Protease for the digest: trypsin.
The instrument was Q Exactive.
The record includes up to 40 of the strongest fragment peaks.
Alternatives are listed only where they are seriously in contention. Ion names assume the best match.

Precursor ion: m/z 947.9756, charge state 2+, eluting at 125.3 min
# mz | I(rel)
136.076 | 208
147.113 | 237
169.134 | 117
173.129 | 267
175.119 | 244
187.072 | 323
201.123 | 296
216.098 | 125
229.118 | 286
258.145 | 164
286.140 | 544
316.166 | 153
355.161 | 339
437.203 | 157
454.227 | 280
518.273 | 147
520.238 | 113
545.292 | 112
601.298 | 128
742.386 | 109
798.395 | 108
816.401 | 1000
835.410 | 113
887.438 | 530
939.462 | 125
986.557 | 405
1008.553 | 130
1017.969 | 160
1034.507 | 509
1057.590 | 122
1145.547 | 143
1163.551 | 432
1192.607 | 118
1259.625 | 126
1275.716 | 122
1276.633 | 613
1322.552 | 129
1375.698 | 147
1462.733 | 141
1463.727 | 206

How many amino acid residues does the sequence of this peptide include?
The peptide has 17 residues.

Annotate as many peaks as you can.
[(147.11, "y1"), (187.07, "b2"), (201.12, "int(EV-CO)"), (229.12, "int(EV)"), (258.15, "a3"), (286.14, "b3"), (316.17, "int(FAP)"), (518.27, "y4"), (520.24, "b5"), (601.30, "b6-H2O"), (798.40, "y7-H2O"), (816.40, "y7"), (887.44, "y8"), (939.46, "prec-NH3^2"), (1034.51, "y9"), (1145.55, "y10-H2O"), (1163.55, "y10"), (1276.63, "y11"), (1375.70, "y12"), (1462.73, "y13"), (1463.73, "y13 13C")]

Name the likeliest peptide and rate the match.
1) GEVFSVLEFAPSNHSFK | strong, 90%

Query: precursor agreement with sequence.
The calculated value is m/z 947.9703, and the resulting error is +5.6 ppm.

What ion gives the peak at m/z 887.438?
Peak m/z 887.438 -> y8: the last 8 residues (APSNHSFK), charge 1+.